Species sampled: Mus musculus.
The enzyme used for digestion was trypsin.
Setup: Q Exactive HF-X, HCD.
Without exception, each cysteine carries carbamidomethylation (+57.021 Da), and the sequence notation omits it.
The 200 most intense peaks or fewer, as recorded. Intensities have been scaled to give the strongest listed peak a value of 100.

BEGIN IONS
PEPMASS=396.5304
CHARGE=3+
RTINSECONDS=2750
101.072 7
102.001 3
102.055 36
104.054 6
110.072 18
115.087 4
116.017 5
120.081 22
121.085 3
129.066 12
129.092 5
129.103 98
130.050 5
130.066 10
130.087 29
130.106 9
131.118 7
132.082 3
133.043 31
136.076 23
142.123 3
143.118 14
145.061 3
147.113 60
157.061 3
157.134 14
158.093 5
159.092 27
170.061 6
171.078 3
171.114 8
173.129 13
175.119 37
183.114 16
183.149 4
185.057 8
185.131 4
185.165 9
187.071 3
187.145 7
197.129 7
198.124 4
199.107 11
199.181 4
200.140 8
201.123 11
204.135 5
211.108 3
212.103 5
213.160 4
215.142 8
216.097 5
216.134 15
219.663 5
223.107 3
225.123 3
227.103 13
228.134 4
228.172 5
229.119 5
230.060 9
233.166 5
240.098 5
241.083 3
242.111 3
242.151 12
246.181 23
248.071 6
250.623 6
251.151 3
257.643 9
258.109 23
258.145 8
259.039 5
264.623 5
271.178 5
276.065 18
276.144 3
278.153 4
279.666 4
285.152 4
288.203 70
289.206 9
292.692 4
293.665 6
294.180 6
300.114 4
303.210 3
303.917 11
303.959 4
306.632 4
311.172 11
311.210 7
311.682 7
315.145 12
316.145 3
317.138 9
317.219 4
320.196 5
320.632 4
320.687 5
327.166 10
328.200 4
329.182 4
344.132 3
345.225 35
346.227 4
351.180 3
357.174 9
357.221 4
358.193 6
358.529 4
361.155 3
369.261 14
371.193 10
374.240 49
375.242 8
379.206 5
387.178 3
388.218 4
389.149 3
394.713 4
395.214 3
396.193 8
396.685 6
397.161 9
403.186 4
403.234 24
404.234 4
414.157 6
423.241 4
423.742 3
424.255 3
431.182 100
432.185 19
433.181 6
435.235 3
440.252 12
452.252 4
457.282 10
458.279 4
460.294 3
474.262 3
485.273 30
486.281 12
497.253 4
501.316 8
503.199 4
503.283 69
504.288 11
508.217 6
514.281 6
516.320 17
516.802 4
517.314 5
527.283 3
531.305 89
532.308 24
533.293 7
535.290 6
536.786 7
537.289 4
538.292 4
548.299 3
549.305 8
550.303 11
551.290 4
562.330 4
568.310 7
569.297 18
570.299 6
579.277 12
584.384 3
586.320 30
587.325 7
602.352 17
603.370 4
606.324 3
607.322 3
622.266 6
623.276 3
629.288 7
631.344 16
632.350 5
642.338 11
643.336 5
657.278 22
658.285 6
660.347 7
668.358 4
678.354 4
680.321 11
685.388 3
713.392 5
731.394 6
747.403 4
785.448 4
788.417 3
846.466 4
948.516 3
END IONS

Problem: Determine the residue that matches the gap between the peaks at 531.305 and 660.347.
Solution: The residue matching the gap of 129.042 is glutamate (E), residue mass 129.043.

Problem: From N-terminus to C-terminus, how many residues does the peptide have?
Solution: 9 residues long.

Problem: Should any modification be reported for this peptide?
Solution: Negative.

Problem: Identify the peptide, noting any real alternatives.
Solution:
#1 CRNPEWGLR (99%)

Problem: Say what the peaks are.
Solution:
175.119 y_1
288.203 y_2
345.225 y_3
531.305 y_4
660.347 y_5
379.206 y_6²⁺
514.281 y_8²⁺
317.138 b_2
431.182 b_3
216.097 b_3²⁺
264.623 b_4²⁺
657.278 b_5
158.093 y_1-NH3
271.178 y_2-NH3
328.200 y_3-NH3
257.643 y_4-NH3²⁺
642.338 y_5-H2O
300.114 b_2-NH3
414.157 b_3-NH3
320.632 b_5-NH3²⁺
133.043 a_1
403.186 a_3
629.288 a_5
102.055 immonium E
159.092 immonium W
289.206 y_2+i
346.227 y_3+i
432.185 b_3+i
532.308 y_4+i
643.336 y_5-H2O+i
658.285 b_5+i
Likely co-fragmented peptide: SKLQEVEGAVK (3+), giving y_1 147.113, b_2 216.134, y_2 246.181, y_3 317.219, y_4 374.240, y_5 503.283, b_5 586.320, y_6 602.352, b_6 685.388, y_7 731.394